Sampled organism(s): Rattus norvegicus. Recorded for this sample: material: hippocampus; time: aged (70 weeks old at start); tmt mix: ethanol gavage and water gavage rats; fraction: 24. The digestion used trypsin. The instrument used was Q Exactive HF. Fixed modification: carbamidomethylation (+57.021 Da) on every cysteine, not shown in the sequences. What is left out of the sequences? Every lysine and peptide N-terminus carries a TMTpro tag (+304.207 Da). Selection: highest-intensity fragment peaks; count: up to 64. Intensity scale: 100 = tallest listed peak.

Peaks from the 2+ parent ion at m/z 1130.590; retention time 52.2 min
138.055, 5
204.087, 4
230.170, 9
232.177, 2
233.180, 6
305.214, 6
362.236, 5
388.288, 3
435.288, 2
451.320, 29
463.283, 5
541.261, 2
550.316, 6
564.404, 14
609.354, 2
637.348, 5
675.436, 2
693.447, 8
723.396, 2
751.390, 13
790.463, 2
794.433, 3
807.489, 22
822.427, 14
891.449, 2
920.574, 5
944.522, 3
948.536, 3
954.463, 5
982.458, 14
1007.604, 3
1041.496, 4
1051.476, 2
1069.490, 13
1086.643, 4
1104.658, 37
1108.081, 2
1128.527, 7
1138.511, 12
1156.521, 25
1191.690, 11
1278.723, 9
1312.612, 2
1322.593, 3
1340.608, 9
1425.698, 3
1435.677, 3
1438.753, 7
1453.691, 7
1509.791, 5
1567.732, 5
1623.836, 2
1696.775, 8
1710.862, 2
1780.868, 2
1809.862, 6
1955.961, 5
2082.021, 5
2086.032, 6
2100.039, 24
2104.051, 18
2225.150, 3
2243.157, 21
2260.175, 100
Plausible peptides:
#1 GTSSNACSSPSINELK (99%)
Elemental formula: C81[13C]14H160N22[15N]4O34S
Bonds covered: 15 of 15
Neutral mass: 2259.165 Da
Residues the ladder does not order: none
Assigned peaks: 451.320 (y1+) | 564.404 (y2+) | 693.447 (y3+) | 807.489 (y4+) | 920.574 (y5+) | 1007.604 (y6+) | 1104.658 (y7+) | 1191.690 (y8+) | 1278.723 (y9+) | 1438.753 (y10+) | 1509.791 (y11+) | 1623.836 (y12+) | 1710.862 (y13+) | 362.236 (b1+) | 463.283 (b2+) | 550.316 (b3+) | 637.348 (b4+) | 751.390 (b5+) | 822.427 (b6+) | 982.458 (b7+) | 1069.490 (b8+) | 1156.521 (b9+) | 1340.608 (b11+) | 1453.691 (b12+) | 1567.732 (b13+) | 1696.775 (b14+) | 1809.862 (b15+) | 675.436 (y3-H2O+) | 790.463 (y4-NH3+) | 1086.643 (y7-H2O+) | 1780.868 (y14-NH3+) | 1051.476 (b8-H2O+) | 1138.511 (b9-H2O+) | 1322.593 (b11-H2O+) | 1435.677 (b12-H2O+) | 435.288 (a2+) | 609.354 (a4+) | 723.396 (a5+) | 794.433 (a6+) | 954.463 (a7+) | 1041.496 (a8+) | 1128.527 (a9+) | 1312.612 (a11+) | 1425.698 (a12+) | 2260.175 (p+) | 541.261 (internal PSINE) | 305.214 (tag ion)